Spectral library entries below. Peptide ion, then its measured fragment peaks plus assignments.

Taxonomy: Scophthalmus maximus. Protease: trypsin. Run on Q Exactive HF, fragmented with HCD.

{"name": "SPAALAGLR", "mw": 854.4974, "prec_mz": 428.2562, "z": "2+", "mz": [120.081, 157.097, 159.090, 160.096, 175.119, 184.071, 185.057, 185.092, 202.082, 203.121, 205.116, 207.113, 230.078, 231.117, 235.108, 256.129, 273.086, 327.167, 345.226, 361.198, 362.201, 384.740, 410.662, 416.263, 476.226, 477.228, 508.219, 523.261, 525.267, 529.347, 600.382, 621.302, 622.328, 624.332, 625.299, 641.339, 671.419, 723.410, 740.324, 750.307], "intensity": [47, 34, 10, 13, 49, 19, 12, 28, 23, 41, 27, 33, 21, 13, 14, 20, 14, 13, 9, 84, 100, 33, 43, 32, 25, 44, 17, 17, 16, 34, 51, 24, 46, 57, 43, 10, 65, 12, 33, 26], "assignment": ["", "a(2)", "", "", "y(1)", "", "", "b(2)", "", "", "", "", "", "", "", "b(3)", "", "b(4)", "y(3)", "", "", "y(8)^2", "", "y(4)", "", "", "", "", "", "y(5)", "y(6)", "", "", "", "", "", "y(7)", "", "", ""]}
Chance of being right: 99%